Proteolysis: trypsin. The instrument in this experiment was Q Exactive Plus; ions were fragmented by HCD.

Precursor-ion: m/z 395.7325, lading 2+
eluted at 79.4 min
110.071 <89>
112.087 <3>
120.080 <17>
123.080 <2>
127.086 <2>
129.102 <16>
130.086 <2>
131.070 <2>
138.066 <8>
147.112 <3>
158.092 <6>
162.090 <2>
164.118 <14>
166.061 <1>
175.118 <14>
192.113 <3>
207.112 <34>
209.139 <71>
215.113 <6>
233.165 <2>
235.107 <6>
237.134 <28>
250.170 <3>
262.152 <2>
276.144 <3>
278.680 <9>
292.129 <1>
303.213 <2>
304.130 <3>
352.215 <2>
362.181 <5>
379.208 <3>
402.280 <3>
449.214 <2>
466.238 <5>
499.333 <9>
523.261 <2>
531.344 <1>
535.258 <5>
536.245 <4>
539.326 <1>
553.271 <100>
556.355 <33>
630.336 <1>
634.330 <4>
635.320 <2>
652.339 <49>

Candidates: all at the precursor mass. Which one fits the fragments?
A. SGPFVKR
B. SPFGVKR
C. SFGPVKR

(C)
The b and y ions that match come to 4 for A, 4 for B and 10 for C.

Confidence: almost certain
Labelled peaks:
- 112.087: imm(R-17)
- 120.080: imm(F)
- 158.092: y1-17
- 175.118: y1
- 207.112: a2
- 235.107: b2
- 250.170: y4^2
- 278.680: y5^2
- 292.129: b3
- 303.213: y2
- 352.215: y6^2
- 402.280: y3
- 499.333: y4
- 539.326: y5-17
- 556.355: y5